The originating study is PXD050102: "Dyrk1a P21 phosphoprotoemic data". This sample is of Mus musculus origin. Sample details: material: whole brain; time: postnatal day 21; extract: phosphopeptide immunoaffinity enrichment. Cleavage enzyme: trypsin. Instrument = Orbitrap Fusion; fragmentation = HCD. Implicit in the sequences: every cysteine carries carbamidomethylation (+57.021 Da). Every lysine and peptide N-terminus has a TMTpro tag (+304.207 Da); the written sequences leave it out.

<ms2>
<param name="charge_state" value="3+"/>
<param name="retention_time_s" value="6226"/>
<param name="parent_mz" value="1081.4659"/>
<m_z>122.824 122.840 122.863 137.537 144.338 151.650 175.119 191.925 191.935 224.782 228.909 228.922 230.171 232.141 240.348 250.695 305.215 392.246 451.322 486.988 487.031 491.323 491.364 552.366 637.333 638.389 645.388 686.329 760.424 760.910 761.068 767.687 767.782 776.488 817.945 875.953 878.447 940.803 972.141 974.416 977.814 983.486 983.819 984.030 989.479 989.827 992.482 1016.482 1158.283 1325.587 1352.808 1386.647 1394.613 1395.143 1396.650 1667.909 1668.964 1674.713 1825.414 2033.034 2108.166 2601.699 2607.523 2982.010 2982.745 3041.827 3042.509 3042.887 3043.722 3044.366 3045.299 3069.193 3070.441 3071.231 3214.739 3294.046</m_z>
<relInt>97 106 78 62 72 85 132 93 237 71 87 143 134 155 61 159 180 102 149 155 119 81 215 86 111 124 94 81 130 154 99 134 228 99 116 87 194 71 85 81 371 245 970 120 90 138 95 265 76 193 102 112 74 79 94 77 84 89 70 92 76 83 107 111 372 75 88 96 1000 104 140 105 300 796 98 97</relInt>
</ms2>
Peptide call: SEELDNS(+79.97)S(+79.97)S(+79.97)DDEDKLQIQEGR (80%)
Observed mass: 3241.376 Da
Peak identities: 175.119 y1, 232.141 y2, 305.215 whole tag, 392.246 b1, 638.389 y8++, 760.424 y10++, 817.945 y11++, 878.447 b5, 992.482 b6